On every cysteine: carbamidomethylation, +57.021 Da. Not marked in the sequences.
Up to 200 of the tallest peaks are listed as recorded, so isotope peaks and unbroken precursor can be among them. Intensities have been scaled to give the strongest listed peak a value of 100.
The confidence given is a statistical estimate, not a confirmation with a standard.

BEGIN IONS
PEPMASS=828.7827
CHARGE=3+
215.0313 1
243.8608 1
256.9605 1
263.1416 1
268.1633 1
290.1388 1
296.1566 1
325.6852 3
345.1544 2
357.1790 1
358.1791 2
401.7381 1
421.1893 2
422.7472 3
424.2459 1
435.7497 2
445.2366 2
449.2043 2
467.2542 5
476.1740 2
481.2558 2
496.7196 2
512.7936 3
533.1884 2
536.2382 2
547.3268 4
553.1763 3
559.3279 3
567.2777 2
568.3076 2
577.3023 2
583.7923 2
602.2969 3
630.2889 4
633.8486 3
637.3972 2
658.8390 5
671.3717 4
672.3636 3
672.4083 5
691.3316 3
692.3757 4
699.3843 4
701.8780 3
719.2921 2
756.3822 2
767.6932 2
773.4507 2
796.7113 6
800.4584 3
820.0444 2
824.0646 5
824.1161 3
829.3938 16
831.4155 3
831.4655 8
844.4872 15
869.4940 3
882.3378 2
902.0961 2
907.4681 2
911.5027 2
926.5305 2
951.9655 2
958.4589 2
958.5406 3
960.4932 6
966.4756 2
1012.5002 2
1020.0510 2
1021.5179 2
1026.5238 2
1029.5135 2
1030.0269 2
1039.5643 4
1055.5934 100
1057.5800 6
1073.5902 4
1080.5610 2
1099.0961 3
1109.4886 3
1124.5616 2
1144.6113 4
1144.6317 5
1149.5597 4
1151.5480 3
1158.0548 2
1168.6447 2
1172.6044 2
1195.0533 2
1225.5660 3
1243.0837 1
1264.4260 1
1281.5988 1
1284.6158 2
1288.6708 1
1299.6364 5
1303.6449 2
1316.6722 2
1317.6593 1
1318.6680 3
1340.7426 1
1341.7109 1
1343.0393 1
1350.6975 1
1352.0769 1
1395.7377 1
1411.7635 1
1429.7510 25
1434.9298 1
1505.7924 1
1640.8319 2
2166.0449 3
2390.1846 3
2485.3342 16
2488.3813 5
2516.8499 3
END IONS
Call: YKPVALQCIAN[Deamidated]GIPNPSITWLK
Match confidence: 90%
Other contenders: none close
Monoisotopic mass: 2483.3247 Da
Cleavages seen: 13 of 21
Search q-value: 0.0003
Protein match: Hemicentin-1 (HMCN1, Q96RW7)
Taxon: Homo sapiens
Order not fixed by the main ion series: Y1-P3, V4-A5, N11-G12, P16-I18, W20-K22
Fragment annotation:
357.1790  IAN[Deamidated]G internal
422.7472  y7++
547.3268  y4+
559.3279  b5+
658.8390  b12++
672.4083  b6+
699.3843  y19+++
800.4584  b7+
844.4872  y7+
958.5406  y8+
960.4932  b8+
1020.0510  b19++
1039.5643  y19-H2O++
1055.5934  y9+
1073.5902  b9+
1144.6113  b10+
1288.6708  a12+
1299.6364  b12-NH3+
1316.6722  b12+
1340.7426  y12+
1411.7635  y13+
1429.7510  b13+
1640.8319  b15+

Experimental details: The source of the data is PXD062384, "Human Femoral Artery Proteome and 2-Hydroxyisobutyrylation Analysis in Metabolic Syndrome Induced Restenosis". Organism(s): Homo sapiens. Proteins were cut into peptides with trypsin. The instrument in this experiment was timsTOF Pro. Multiply charged fragments may be listed at their singly charged m/z, since the data were charge-deconvoluted.